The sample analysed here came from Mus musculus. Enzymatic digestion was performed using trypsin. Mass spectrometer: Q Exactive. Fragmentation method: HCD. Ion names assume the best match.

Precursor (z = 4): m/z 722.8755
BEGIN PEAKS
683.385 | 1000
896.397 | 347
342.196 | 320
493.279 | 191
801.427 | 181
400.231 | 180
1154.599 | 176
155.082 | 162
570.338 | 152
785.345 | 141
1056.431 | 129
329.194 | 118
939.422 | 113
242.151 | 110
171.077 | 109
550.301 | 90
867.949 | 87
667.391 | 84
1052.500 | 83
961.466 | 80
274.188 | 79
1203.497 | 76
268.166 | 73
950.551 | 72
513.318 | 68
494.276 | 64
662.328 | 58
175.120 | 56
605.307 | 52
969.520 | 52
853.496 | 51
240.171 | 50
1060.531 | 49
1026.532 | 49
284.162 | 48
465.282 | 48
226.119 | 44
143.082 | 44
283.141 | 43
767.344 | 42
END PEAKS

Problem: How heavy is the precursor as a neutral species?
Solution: Taking the proton mass 1.00728 off the m/z and then multiplying by 4 gives 2887.473 Da.

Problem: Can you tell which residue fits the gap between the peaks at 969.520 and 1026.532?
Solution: The gap is 57.012, which matches glycine (G), residue mass 57.021.

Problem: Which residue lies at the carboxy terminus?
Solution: Arginine [R].

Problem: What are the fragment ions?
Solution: {"y1 +R": 175.120, "y3 +GP": 329.194, "y4 +A": 400.231, "y5 +I": 513.318, "y6 +G": 570.338, "y7 +P(ox)": 683.385, "y7++": 342.196, "y9 +GL": 853.496, "y10 +P": 950.551, "y19++": 867.949, "b2 +GP": 155.082, "b3 +A": 226.119, "b4 +G": 283.141, "b6 +PI": 493.279, "b7 +G": 550.301, "b10 +PPG": 801.427, "b12 +PA": 969.520, "b13 +G": 1026.532, "b14 +Q": 1154.599, "b23-NH3++": 961.466, "a6": 465.282, "int(P(ox)G-CO)": 143.082, "int(P(ox)G)": 171.077, "int(GIA)": 242.151, "int(GPI)": 268.166, "int(GLP(ox))": 284.162}

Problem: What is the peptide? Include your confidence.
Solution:
1. GPAGPIGPPGPAGQPGDKGEGGSPGLP(ox)GIAGPR (high, 90%)

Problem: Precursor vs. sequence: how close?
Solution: Calculated m/z: 722.8717; error: +5.3 ppm.

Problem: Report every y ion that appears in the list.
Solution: y1, y3, y4, y5, y6, y7, y9, y10 and y19.